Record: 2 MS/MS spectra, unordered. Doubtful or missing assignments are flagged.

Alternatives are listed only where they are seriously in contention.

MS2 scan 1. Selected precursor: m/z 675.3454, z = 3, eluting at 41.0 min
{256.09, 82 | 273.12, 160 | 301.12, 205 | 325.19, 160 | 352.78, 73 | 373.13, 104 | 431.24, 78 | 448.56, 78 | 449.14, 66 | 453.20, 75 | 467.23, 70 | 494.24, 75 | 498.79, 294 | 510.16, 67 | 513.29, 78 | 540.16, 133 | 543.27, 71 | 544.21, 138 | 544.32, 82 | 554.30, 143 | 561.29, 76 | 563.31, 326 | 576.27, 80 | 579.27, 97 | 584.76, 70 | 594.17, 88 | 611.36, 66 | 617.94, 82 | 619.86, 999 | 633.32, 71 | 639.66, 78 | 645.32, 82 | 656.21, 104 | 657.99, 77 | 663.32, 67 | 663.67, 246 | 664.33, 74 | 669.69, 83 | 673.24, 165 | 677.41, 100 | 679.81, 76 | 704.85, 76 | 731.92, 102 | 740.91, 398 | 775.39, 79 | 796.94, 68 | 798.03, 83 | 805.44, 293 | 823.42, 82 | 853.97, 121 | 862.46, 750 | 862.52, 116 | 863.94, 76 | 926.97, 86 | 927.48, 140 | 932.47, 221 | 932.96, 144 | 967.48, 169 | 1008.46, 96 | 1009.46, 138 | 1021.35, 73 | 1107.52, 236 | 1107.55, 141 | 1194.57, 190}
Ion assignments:
  431.24 y4+
  544.32 y5+ +L
  498.79 y9++
  563.31 y10++ +E
  619.86 y11++ +L
  740.91 y13++ +EI
  805.44 y14++ +E
  862.46 y15++ +N
  926.97 y16++ +E
  301.12 b2+ +[+57.0215]-NE
  544.21 b4+ +NE
  673.24 b5+ +E
  554.30 y10-H2O++
  731.92 y13-H2O++
  796.94 y14-NH3++
  656.21 b5-NH3+
  273.12 a2+
  373.13 ENE internal
  927.48 y16++ isotope
Call: [+57.0215]-NENEEILERPAQLANAR [moderate]

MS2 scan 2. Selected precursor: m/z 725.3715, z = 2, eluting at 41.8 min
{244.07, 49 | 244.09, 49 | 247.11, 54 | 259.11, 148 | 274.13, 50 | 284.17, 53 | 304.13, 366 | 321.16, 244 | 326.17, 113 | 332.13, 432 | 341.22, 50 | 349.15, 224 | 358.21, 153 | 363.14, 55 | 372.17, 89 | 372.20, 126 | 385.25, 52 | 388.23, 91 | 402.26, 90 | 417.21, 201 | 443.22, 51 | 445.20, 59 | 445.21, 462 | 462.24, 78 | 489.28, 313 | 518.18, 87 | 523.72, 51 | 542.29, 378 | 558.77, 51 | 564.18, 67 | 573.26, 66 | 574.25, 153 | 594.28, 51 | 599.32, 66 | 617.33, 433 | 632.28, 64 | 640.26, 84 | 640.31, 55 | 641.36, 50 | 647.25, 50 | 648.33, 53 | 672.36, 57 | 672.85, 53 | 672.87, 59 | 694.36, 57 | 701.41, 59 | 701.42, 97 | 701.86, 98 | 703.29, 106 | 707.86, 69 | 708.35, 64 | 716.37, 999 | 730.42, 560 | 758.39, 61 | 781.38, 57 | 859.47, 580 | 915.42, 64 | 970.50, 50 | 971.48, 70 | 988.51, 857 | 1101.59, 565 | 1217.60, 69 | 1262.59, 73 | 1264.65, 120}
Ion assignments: no ion series assigned
Call: no confident match

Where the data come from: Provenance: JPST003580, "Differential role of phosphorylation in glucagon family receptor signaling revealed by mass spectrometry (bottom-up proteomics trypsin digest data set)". Sampled organism(s): Homo sapiens. Experimental condition: strain: FreeStyle 293-F; material: cells; treatment: vehicle (DMSO); time: 10 min. Digestion enzyme: trypsin.